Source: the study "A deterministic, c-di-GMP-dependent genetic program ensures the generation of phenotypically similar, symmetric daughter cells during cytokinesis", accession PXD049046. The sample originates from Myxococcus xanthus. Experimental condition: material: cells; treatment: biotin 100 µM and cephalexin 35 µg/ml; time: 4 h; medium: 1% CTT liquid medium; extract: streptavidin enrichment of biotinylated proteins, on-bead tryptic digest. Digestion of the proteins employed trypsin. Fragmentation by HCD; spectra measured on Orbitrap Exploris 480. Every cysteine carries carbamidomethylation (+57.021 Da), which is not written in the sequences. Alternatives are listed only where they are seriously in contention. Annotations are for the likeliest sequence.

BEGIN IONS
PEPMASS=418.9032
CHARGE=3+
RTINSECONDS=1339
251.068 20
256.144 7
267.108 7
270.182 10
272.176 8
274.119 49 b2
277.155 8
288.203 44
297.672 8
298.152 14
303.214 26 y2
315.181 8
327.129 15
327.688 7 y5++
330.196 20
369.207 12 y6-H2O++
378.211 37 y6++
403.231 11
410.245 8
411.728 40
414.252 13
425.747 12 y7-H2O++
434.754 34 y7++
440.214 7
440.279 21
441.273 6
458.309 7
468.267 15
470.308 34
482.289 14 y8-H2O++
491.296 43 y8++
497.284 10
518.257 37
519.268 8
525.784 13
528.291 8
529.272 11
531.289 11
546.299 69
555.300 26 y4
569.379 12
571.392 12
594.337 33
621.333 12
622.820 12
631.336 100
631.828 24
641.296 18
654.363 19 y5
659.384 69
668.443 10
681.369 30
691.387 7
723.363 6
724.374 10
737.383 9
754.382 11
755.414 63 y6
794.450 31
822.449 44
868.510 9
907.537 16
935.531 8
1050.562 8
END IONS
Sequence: SWLLTVDHKR
Est. probability: 99%
Modified residues: none
Calculated mass: 1253.6881 Da
Precursor error: -0.2 ppm
Intensity explained: 26%
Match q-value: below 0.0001
Observed mass: 1253.688 Da
Order not shown by the fragments: S1-W2, D7-H8, K9-R10
Likely co-fragmented peptide: FTVLISPHVNK/3 at m/z 418.91, with y4 497.284, y5 594.337, y6 681.369, y7 794.450, y8 907.537